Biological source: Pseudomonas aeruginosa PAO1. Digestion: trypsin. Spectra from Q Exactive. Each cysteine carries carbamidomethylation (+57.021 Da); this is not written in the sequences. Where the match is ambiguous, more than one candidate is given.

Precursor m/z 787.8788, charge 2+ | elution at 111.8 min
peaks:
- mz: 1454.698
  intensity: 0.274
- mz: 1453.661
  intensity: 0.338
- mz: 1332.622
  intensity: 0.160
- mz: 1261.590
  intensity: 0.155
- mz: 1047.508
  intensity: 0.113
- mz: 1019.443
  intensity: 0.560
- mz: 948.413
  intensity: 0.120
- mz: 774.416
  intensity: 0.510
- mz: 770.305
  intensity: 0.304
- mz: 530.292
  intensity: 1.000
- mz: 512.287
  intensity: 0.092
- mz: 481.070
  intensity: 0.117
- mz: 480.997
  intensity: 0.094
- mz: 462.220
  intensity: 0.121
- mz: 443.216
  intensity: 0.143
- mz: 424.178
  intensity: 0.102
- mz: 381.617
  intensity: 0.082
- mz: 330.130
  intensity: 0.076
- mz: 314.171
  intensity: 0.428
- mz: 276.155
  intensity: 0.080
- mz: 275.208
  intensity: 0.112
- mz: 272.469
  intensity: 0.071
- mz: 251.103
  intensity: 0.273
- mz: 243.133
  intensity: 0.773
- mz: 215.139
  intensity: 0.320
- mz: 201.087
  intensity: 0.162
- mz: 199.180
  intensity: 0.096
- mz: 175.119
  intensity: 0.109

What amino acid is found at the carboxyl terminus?
Lysine, K.

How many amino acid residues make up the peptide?
14 residues in total.

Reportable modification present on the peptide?
No, there is none to report.

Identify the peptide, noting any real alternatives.
IEAEIAELEDGEEK
Reliability: 0.90

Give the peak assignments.
m/z 276.155: y2+
m/z 462.220: y4+
m/z 948.413: y8+
m/z 1019.443: y9+
m/z 1261.590: y11+
m/z 1332.622: y12+
m/z 243.133: b2+
m/z 314.171: b3+
m/z 443.216: b4+
m/z 215.139: a2+
m/z 201.087: int. EA
m/z 330.130: int. EAE

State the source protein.
Ribosome-binding ATPase YchF (ychF, Q9HVC2), residues 242 to 255.